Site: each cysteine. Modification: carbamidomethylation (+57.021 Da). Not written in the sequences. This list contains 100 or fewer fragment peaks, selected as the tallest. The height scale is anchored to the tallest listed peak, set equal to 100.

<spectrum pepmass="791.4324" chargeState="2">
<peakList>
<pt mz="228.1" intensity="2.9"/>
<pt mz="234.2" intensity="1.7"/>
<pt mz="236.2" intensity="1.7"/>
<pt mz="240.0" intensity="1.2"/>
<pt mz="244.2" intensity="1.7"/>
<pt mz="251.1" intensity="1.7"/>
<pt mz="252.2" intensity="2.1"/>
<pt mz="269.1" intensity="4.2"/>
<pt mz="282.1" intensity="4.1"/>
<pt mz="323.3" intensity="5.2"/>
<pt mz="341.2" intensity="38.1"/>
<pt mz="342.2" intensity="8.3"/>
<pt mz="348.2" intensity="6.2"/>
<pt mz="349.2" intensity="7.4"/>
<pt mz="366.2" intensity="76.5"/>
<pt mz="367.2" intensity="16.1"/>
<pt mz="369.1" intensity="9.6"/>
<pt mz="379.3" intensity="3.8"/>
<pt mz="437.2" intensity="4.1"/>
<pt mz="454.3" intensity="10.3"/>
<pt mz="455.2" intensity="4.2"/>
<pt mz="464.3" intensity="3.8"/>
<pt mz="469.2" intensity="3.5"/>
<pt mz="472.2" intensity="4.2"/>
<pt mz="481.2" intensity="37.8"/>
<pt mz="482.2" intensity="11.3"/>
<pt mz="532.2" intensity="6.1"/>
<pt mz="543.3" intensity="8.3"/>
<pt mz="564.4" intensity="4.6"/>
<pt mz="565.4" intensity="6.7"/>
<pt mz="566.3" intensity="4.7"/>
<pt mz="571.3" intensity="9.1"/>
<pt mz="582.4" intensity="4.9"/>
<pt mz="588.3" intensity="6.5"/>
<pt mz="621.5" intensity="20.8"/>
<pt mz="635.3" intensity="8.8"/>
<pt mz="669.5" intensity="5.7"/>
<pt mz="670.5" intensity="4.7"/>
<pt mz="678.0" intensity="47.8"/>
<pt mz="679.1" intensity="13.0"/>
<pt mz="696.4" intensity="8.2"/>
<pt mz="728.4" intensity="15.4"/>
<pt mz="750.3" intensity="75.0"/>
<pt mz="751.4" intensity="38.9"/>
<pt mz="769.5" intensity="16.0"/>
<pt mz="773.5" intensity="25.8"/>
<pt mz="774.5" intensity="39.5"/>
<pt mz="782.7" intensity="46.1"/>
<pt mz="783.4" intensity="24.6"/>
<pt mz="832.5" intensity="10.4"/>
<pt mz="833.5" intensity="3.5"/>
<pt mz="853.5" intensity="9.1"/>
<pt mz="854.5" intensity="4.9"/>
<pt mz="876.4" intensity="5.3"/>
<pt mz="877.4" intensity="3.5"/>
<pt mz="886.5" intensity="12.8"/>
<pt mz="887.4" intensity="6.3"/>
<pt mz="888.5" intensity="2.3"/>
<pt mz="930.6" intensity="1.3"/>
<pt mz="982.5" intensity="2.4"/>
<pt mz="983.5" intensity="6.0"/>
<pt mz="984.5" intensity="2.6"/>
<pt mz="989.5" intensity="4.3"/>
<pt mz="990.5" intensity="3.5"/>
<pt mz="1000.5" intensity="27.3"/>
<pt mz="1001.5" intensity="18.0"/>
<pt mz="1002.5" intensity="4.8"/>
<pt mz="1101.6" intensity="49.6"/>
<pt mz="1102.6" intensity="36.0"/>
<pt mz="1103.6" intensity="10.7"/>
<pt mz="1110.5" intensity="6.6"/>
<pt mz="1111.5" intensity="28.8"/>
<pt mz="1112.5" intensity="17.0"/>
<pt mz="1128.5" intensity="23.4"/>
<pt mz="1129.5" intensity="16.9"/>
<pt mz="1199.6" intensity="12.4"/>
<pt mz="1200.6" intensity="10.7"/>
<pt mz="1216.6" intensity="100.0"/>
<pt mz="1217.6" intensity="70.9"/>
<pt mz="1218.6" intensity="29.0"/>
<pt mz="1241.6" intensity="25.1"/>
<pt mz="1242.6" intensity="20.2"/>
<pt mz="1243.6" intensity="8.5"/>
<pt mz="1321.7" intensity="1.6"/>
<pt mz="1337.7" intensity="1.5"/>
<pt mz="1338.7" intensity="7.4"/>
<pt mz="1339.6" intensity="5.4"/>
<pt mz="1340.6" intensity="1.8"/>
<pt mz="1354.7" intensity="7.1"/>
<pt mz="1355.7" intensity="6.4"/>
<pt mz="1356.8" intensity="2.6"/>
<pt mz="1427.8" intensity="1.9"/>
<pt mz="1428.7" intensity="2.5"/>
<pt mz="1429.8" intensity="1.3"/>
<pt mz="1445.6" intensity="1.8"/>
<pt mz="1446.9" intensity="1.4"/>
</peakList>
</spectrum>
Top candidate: NLLIQNK(+8)PGDDPNK(+8)
ID confidence: confident
Modified residues: a heavy SILAC label on K7 and a heavy SILAC label on K14; Elemental formula: C55[13C]12H112N16[15N]4O23; Mass error: +0.6 ppm; Intensity explained: 75%; Bond coverage: 10 of 13; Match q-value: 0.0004; Organism: Homo sapiens; Neutral mass: 1580.850 Da
Interpreted peaks: y2 269.1, y3 366.2, y4 481.2, y7 750.3, y8 886.5, y9 1000.5, y10 1128.5, y11 1241.6, y11²⁺ 621.5, y12 1354.7, y12²⁺ 678.0, b2 228.1, b3 341.2, b4 454.3, b5 582.4, b6 696.4, b7 832.5, b10 1101.6, b11 1216.6, b13 1427.8, y2-H2O 251.1, y2-NH3 252.2, y3-H2O 348.2, y3-NH3 349.2, y4-NH3 464.3, y6-H2O 635.3, y9-H2O 982.5, y9-NH3 983.5, y10-H2O 1110.5, y10-NH3 1111.5, y12-NH3 1337.7, b3-H2O 323.3, b4-NH3 437.2, b5-H2O 564.4, b5-NH3 565.4, b11-NH3 1199.6, prec-H2O²⁺ 782.7, y3 M+1 367.2, b4 M+1 455.2, y4 M+1 482.2, y7 M+1 751.4, b7 M+1 833.5, y8 M+1 887.4, y9-NH3 M+1 984.5, y9 M+1 1001.5, b10 M+1 1102.6, y10-NH3 M+1 1112.5, y10 M+1 1129.5, b11-NH3 M+1 1200.6, b11 M+1 1217.6, y11 M+1 1242.6, y12 M+1 1355.7

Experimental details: The analysed material came from Homo sapiens. SILAC-labelled 293T cells transfected with tagged constructs; streptavidin affinity purification; pooled samples on SDS-PAGE, in-gel trypsin digestion; nanoLC C18 reversed phase, Orbitrap Velos Pro, data-dependent Top20 CID. Conditions of this sample: strain: 293T; material: cell lysate; extract: streptavidin affinity purification. Cleavage enzyme: trypsin. What were the spectra measured on? LTQ Orbitrap Velos. Fragment masses are of low resolution, good to about 0.5 m/z.